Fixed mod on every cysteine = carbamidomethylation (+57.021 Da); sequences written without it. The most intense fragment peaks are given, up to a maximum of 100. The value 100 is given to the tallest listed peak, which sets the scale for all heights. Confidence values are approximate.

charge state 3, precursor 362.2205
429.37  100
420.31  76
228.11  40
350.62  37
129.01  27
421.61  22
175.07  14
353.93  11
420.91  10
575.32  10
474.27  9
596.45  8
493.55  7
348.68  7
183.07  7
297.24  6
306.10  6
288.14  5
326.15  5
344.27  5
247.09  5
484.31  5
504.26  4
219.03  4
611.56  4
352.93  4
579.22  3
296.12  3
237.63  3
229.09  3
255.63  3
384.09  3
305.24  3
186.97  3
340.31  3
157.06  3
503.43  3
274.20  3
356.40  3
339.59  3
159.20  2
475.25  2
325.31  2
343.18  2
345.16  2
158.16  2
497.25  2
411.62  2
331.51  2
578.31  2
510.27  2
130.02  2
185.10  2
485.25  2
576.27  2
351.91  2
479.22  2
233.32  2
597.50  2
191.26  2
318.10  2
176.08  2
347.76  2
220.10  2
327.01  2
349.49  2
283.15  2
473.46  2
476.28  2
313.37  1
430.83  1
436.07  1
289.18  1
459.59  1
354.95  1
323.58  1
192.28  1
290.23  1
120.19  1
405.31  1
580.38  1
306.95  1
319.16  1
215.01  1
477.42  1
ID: VKPGQTISVR
Confidence: 99%
Chemical formula: C47H85N15O14
Protein match: Small ribosomal subunit protein uS4 (rpsD, A0A7V9Z4C1)
Species: Thermaerobacillus caldiproteolyticus
Assignments:
mz,ion
175.07,y1
274.20,y2
474.27,y4
575.32,y5
288.14,y5^2
429.37,y8^2
228.11,b2
510.27,b5
420.31,y8-18^2
353.93,b7-18^2
475.25,y4 M+1
576.27,y5 M+1

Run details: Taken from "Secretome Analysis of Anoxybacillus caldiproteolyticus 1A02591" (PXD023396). The sample derives from Thermaerobacillus caldiproteolyticus. Culture supernatant after 12 h at 55°C in casein medium; proteins precipitated with TCA/acetone, denatured in guanidine-HCl, reduced, alkylated, trypsin digested, ZipTip C18 desalted; LC-MS/MS on LTQ Orbitrap Elite. Sample details: strain: 1A02591; material: culture supernatant (secretome); medium: casein medium (0.3% casein, 0.2% yeast extract, artificial seawater, pH 7.5); time: 12 h growth at 55°C; extract: TCA/acetone precipitated proteins, trypsin digest; genome: JAEILW000000000. The proteins were cleaved with trypsin. Peptides were fragmented with CID and the spectra were recorded on LTQ Orbitrap Elite. MS2 resolution: low (0.5 m/z tolerance).